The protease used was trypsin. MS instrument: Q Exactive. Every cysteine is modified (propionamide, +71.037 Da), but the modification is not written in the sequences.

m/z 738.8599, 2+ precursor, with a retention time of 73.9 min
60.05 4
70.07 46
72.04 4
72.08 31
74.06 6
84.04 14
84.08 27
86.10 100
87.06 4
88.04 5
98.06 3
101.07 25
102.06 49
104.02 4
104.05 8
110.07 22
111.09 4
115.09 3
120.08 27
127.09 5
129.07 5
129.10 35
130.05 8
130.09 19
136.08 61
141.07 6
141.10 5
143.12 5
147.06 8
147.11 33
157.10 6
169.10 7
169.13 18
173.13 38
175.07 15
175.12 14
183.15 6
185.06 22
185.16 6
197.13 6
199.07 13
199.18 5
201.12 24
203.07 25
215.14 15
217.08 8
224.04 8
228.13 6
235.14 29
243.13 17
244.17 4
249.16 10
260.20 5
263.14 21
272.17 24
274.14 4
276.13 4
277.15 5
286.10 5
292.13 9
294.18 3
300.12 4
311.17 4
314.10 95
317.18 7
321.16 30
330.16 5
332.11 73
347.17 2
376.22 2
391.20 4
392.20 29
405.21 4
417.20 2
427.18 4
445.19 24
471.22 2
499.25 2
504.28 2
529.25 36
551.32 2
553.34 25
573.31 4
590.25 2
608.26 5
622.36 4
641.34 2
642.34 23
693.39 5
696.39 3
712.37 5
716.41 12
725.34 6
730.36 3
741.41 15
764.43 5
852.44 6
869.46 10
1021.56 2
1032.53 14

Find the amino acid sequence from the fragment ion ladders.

Neutral mass 1475.705 Da (precursor m/z 738.8599, 2+).

y ions read from the C-terminal end; the starting point is water plus a proton (19.018):
y1 147.11: +128.09 = K
y2 321.16: +174.05 = C(+71.04)
y3 392.20: +71.04 = A
y4 529.25: +137.05 = H
y5 642.34: +113.09 = L/I
y6 741.41: +99.07 = V
y7 869.46: +128.05 = Q
y8 1032.53: +163.07 = Y
Spacing between the final y ion and MH+: 444.18 = an unassigned stretch

b ladder, starting at 1.007 for a proton, read from the N-terminus:
b2 203.07: +202.06 = possibly A + M, or D + S (order not shown)
b3 332.11: +129.04 = E
b4 445.19: +113.08 = L/I
b5 608.26: +163.07 = Y

Combined: {202.06}ELYQVLHACK. These steps give only the mass of each gap. Mass does not tell L from I, so L stands for either.

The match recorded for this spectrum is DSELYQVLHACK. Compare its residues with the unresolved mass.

Gap 202.06 -> DS (202.059)
Calculated mass 1475.708 Da; observed 1475.705 Da.

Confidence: 0.99
Assigned peaks:
Imm-S: 60.05
Imm-V: 72.08
Imm-E-18: 84.04
Imm-K-17: 84.08
Imm-L/I: 86.10
a1: 88.04
Imm-Q: 101.07
Imm-E: 102.06
Imm-H: 110.07
y1-18: 129.10
y1-17: 130.09
Imm-Y: 136.08
y1: 147.11
a2: 175.07
b2-18: 185.06
internal SE-18: 199.07
b2: 203.07
internal EL-28: 215.14
internal SE: 217.08
internal QV: 228.13
internal EL: 243.13
internal LY-28: 249.16
internal LY: 277.15
internal YQ: 292.13
b3-18: 314.10
y2: 321.16
internal SEL: 330.16
b3: 332.11
internal YQV: 391.20
y3: 392.20
internal LYQ: 405.21
a4: 417.20
b4-18: 427.18
b4: 445.19
internal LYQV: 504.28
y4: 529.25
y9(2+): 573.31
b5-18: 590.25
b5: 608.26
y5: 642.34
y6: 741.41
y7-17: 852.44
y7: 869.46
y8: 1032.53